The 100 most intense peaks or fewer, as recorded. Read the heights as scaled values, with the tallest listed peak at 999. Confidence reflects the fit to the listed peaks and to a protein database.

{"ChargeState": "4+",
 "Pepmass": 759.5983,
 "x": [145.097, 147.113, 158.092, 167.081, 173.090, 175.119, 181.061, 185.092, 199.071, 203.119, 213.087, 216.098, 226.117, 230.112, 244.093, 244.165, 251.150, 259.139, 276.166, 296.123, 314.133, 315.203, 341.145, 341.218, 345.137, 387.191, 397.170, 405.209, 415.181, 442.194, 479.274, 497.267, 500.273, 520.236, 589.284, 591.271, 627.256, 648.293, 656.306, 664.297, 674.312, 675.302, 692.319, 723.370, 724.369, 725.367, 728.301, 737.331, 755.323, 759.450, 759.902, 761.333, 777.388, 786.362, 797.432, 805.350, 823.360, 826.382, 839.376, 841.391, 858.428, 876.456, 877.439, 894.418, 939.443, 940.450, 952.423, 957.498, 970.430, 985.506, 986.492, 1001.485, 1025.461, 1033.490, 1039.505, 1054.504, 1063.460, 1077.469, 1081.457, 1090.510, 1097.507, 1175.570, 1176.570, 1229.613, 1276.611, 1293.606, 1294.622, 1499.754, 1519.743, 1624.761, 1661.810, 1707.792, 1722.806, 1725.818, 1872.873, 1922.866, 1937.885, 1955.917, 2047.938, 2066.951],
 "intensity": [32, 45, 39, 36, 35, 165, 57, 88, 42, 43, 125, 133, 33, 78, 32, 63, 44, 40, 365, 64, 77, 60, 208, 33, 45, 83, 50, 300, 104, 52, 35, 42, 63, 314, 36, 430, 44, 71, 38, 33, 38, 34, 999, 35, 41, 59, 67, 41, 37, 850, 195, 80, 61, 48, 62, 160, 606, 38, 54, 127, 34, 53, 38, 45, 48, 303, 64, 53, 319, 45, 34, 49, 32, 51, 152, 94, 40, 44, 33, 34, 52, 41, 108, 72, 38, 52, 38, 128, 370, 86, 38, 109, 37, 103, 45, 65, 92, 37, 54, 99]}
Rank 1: SQEM(+15.99)VHLVNKEPSETPDQFMTADETR, 98%
Chemical formula: C126H199N35O48S2 | Monoisotopic mass: 3034.3648 Da | Mass error: -0.2 ppm | Intensity explained: 59% | Bond coverage: 17 of 25 | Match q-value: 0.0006
Fragment annotation:
| m/z | ion |
|---|---|
| 145.097 | int(TA-CO) |
| 158.092 | y1-NH3 |
| 167.081 | int(PS-H2O) |
| 173.090 | int(TA) |
| 175.119 | y1 |
| 185.092 | int(PS) |
| 199.071 | b2-NH3 |
| 213.087 | int(PD) |
| 216.098 | b2 |
| 244.093 | int(DQ) |
| 251.150 | int(HL) |
| 259.139 | y2-NH3 |
| 276.166 | y2 |
| 296.123 | int(EPS-H2O) |
| 314.133 | int(EPS) |
| 341.145 | int(PDQ) |
| 345.137 | b3 |
| 405.209 | y3 |
| 415.181 | int(PSET) |
| 442.194 | int(TPDQ) |
| 520.236 | y4 |
| 591.271 | y5 |
| 674.312 | y6-H2O |
| 692.319 | y6 |
| 728.301 | b6 |
| 777.388 | b7-CH4SO |
| 805.350 | y7-H2O |
| 823.360 | y7 |
| 839.376 | b22^3 |
| 841.391 | b7 |
| 876.456 | b8-CH4SO |
| 940.450 | b8 |
| 952.423 | y8-H2O |
| 970.430 | y8 |
| 1054.504 | b9 |
| 1081.457 | y9-NH3 |
| 1624.761 | b14 |
| 1661.810 | b15-CH4SO |
| 1707.792 | b15-H2O |
| 1725.818 | b15 |
| 1937.885 | b17 |
| 2047.938 | b18-H2O |

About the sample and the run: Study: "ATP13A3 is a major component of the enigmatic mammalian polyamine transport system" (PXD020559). Sample origin: Cricetulus griseus. Conditions of this sample: strain: CHO cells; material: cells; extract: membrane fraction. The digestion used trypsin. MS used: Q Exactive HF. Charge deconvolution was applied to those fragments whose charge was readable.